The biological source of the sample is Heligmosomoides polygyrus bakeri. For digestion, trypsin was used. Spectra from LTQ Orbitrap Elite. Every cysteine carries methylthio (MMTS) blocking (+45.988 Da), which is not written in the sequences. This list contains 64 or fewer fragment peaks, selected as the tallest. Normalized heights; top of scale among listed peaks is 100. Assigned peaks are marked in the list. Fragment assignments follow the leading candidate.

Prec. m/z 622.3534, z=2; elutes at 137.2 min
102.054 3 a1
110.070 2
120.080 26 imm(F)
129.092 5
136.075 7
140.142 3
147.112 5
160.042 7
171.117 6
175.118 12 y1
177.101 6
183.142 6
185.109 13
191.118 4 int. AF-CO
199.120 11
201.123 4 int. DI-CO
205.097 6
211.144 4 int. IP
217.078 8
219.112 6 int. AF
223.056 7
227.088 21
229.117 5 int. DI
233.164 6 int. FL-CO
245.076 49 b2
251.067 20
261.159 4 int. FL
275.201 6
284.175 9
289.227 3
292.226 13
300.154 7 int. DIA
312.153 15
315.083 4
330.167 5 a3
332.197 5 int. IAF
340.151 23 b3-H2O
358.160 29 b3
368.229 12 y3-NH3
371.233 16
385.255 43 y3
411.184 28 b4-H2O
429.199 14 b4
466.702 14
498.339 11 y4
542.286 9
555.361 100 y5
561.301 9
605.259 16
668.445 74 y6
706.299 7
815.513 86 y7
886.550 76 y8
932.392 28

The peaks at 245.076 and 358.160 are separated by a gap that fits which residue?
That is a gap of 113.084, so it matches leucine or isoleucine (L/I) (residue mass 113.084).

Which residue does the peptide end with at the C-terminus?
Arginine (R)

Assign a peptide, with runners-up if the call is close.
EDIAFLGIPIR
Match probability: 99%
Other candidates: -